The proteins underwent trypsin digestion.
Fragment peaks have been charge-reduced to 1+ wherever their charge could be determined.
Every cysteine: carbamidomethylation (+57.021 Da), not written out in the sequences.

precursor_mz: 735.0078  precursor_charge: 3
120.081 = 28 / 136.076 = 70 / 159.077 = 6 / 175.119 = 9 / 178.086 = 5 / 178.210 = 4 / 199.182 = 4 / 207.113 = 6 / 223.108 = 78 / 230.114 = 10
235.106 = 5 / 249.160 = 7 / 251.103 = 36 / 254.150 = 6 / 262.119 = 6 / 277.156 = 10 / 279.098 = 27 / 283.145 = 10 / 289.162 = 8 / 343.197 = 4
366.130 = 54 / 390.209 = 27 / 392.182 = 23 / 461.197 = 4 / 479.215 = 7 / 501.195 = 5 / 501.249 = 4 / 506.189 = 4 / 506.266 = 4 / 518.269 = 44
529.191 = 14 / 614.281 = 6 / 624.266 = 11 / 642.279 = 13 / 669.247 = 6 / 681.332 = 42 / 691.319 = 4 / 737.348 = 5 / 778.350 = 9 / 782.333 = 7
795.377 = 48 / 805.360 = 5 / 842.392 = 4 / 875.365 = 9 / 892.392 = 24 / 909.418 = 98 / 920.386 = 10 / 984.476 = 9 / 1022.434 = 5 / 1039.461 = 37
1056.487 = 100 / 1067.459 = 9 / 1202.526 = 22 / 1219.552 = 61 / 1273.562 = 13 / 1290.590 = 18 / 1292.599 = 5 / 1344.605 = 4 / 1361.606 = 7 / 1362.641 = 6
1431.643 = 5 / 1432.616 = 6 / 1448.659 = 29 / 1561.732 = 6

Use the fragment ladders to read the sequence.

Since the precursor at m/z 735.0078 has charge 3+, its neutral mass is 2202.002 Da.

y series, reading in from the C-terminus, initial value water plus a proton (19.018):
y1 175.119: +156.101 = R
y2 289.162: +114.043 = N
y3 390.209: +101.047 = T
y4 518.269: +128.060 = Q
y5 681.332: +163.063 = Y
y6 795.377: +114.045 = N
y7 909.418: +114.041 = N
y8 1056.487: +147.069 = F
y9 1219.552: +163.065 = Y
y10 1290.590: +71.038 = A
y12 1448.659: +158.069 = a gap that fits A + S, or G + T (order open)
y13 1561.732: +113.073 = L/I
Difference between MH+ and the last y ion: 641.28 = a gap, left open

The b series goes from the N-terminus, and its starting value is a proton (1.007):
b2 251.103: +250.096 = a gap that fits S + Y (order open)
b3 366.130: +115.027 = D
b4 529.191: +163.061 = Y
b5 642.279: +113.088 = L/I
b7 842.392: +200.113 = a gap that fits L/I + S, or T + V (order open)
b9 984.476: +142.084 = maybe A + A

The complement of y 1448.659 lies 87.03 from b 842.392: S
The complement of y 1290.590 lies 71.03 from b 842.392: A

Partial sequence: {250.096}DYLLSAAYFNNYQTNR. L stands for leucine or isoleucine, which have the same mass.

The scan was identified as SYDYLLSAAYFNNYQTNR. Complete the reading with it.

250.096: SY, 250.095 by calculation
Total: 2202.002 Da calculated, 2202.002 Da from the precursor.

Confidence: 99%
Identified fragments: 1056.487 (y8), 909.418 (y7), 223.108 (a2), 136.076 (immonium Y), 1219.552 (y9), 366.130 (b3), 795.377 (y6), 518.269 (y4), 681.332 (y5), 1039.461 (y8-17), 251.103 (b2), 1448.659 (y12), 120.081 (immonium F), 279.098 (YD internal), 390.209 (y3), 892.392 (y7-17), 392.182 (DYL internal), 1202.526 (y9-17), 1290.590 (y10), 529.191 (b4), 1273.562 (y10-17), 642.279 (b5), 624.266 (b5-18), 230.114 (QT internal), 277.156 (YL internal), 778.350 (y6-17), 175.119 (y1), 984.476 (b9), 289.162 (y2), 249.160 (YL-28 internal), 1561.732 (y13), 614.281 (a5), 159.077 (SA internal), 262.119 (FN internal), 207.113 (AY-28 internal), 1431.643 (y12-17), 501.195 (a4), 737.348 (b6-18), 235.106 (AY internal), 1344.605 (y11-17), 343.197 (LSAA internal), 842.392 (b7)